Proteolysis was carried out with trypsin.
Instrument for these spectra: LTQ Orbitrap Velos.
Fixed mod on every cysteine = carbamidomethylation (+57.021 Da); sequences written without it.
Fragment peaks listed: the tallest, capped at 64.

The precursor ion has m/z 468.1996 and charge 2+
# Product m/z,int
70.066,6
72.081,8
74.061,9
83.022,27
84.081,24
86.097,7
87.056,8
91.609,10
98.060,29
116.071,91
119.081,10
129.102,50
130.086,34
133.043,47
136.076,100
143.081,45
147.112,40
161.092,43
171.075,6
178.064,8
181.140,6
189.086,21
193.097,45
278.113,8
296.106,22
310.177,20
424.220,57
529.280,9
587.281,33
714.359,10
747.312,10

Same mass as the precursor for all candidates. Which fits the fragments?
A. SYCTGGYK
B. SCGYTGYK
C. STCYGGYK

C fits best.

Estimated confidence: 0.99
Fragment annotation: Imm-T 74.06, Imm-K-NH3 84.08, y1-H2O 129.10, y1-NH3 130.09, Imm-C(cam) 133.04, Imm-Y 136.08, y1 147.11, a2 161.09, b2-H2O 171.08, b2 189.09, internal YGG 278.11, y2 310.18, y4 424.22, y5 587.28, y6 747.31